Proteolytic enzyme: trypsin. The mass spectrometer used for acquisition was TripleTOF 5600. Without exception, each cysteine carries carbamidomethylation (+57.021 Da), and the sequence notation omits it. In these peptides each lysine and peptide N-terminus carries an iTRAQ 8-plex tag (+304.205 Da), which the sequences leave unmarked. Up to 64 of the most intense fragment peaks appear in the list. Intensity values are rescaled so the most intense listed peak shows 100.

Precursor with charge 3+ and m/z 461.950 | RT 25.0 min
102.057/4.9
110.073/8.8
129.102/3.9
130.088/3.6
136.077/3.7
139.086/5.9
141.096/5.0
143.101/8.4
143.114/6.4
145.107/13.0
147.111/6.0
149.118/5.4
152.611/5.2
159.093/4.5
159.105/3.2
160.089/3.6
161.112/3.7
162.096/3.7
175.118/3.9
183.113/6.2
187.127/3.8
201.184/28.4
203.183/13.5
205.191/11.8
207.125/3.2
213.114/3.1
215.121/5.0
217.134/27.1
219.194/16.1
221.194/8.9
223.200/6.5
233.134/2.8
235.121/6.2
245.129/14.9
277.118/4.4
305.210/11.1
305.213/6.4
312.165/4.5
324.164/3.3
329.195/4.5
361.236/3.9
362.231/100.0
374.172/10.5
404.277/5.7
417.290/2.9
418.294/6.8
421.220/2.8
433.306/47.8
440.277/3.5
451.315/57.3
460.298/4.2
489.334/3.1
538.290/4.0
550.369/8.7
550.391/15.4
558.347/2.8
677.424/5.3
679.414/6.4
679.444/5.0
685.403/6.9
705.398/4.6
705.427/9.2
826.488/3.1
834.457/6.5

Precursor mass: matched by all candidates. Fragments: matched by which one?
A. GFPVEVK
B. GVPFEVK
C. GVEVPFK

B, that is, GVPFEVK.

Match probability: 95%
Assignments: 305.210 (intact tag), 362.231 (b1), 433.306 (a2), 451.315 (y1), 550.391 (y2), 558.347 (b3), 677.424 (a4), 679.414 (y3), 705.427 (b4), 826.488 (y4), 834.457 (b5)